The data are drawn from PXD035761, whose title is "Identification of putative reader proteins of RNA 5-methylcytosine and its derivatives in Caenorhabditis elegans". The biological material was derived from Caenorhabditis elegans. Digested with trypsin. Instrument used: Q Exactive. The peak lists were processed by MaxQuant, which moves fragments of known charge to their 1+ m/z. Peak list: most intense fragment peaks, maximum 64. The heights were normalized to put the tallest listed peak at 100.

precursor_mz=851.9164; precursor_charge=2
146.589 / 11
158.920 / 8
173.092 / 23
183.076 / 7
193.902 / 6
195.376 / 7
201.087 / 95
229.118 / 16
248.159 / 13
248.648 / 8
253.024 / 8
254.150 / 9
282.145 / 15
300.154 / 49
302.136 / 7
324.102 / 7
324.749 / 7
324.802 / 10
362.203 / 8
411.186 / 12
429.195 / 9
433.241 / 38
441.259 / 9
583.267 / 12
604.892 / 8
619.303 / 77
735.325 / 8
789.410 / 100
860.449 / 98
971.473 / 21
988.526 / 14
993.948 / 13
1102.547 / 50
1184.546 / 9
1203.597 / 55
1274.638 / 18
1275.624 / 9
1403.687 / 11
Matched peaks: 248.159 (y2 +TK) | 362.203 (y3 +N) | 433.241 (y4 +A) | 619.303 (y6 +GE) | 789.410 (y8 +GI) | 860.449 (y9 +A) | 1102.547 (y11 +NQ) | 1203.597 (y12 +T) | 1274.638 (y13 +A) | 1403.687 (y14 +E) | 201.087 (b2 +EA) | 300.154 (b3 +V) | 429.195 (b4 +E) | 971.473 (y10-17) | 183.076 (b2-18) | 282.145 (b3-18) | 411.186 (b4-18) | 583.267 (b6-18) | 173.092 (a2) | 229.118 (VE internal) | 302.136 (EAT internal)
Sequences that fit:
1. EAVEATNQAGIGEANTK (confident, 99%)
Elemental formula: C69H115N21O29
Share of listed intensity explained: 83%
Bond coverage: 11 of 16
Residues whose order the peaks leave open: E1-A2, N7-Q8, G10-I11, G12-E13, T16-K17